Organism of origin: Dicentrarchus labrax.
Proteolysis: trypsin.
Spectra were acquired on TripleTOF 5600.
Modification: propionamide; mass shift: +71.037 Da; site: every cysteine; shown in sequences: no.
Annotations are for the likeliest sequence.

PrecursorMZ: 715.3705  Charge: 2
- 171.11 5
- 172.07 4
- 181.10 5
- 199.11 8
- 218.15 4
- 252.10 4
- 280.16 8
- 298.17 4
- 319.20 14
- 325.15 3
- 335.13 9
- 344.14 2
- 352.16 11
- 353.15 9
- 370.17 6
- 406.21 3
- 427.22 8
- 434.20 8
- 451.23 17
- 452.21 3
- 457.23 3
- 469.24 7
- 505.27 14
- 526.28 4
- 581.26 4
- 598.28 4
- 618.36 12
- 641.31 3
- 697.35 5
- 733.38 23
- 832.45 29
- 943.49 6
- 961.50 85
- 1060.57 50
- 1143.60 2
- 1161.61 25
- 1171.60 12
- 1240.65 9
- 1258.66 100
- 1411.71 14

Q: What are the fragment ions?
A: 1258.66: y11; 961.50: y8; 1060.57: y9; 832.45: y7; 1161.61: y10; 733.38: y6; 451.23: b5-H2O; 319.20: y3; 505.27: y4; 618.36: y5; 352.16: b4-H2O; 1240.65: y11-H2O; 353.15: b4-NH3; 427.22: internal PTVE; 280.16: internal PTV-H2O; 199.11: internal PT; 469.24: b5; 943.49: y8-H2O; 370.17: b4; 697.35: b7; 171.11: internal PT-CO; 181.10: internal PT-H2O; 172.07: b2; 252.10: b3-NH3; 598.28: b6; 218.15: y2; 298.17: internal PTV; 581.26: b6-NH3; 641.31: internal PTVEVD; 452.21: b5-NH3; 457.23: internal EVDL; 1143.60: y10-H2O; 344.14: internal EVD

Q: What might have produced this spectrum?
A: GNPTVEVDLWTAK
Conf.: secure, 99%
Runners-up: nothing close

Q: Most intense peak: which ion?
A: At m/z 1258.66: y11, corresponding to the last 11 residues (PTVEVDLWTAK), charge 1+.